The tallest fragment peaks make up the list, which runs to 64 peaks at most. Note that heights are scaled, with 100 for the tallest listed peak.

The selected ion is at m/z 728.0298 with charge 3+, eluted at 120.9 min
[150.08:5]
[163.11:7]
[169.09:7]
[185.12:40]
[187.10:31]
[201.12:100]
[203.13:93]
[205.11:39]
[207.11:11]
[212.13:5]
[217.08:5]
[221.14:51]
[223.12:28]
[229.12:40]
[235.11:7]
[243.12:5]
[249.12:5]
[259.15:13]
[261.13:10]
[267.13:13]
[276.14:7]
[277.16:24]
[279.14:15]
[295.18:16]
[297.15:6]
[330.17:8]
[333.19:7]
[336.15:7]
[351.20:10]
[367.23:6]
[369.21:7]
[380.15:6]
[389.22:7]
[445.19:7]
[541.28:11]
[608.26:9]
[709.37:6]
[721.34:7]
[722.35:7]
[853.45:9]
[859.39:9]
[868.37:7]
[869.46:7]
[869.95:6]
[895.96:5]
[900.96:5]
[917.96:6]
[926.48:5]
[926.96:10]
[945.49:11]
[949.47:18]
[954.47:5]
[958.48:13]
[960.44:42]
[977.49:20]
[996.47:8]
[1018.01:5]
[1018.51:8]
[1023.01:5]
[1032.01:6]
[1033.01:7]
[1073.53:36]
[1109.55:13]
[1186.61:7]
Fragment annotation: y2 at 267.13; y7 at 859.39; y8 at 960.44; y9 at 1073.53; y10 at 1186.61; y15++ at 926.96; y16++ at 977.49; b2 at 229.12; b3 at 330.17; b4 at 445.19; b5 at 608.26; b6 at 721.34; b7 at 868.37; b8 at 996.47; b9 at 1109.55; b16++ at 958.48; b17++ at 1032.01; y2-H2O at 249.12; y3-H2O at 336.15; y15-H2O++ at 917.96; y16-CH4SO++ at 945.49; b16-H2O++ at 949.47; b17-H2O++ at 1023.01; a2 at 201.12; precursor-NH3+++ at 722.35; internal-SF-CO at 207.11; internal-TD at 217.08; internal-SF at 235.11; internal-M[+15.9949]K at 276.14; internal-TDY at 380.15; internal-LM[+15.9949]K at 389.22
Proposed peptide: DLTDYLM[+15.9949]KILTERGYSFT
Probability: 99%
Elemental formula: C98H152N22O32S; Explained intensity: 48%; Bonds covered: 12 of 17; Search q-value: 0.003

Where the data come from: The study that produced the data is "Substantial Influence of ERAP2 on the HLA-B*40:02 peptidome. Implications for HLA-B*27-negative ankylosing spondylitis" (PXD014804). Species of origin: Homo sapiens. Peptides analyzed as is, no protease digest. Instrument: Q Exactive (fragmentation by HCD).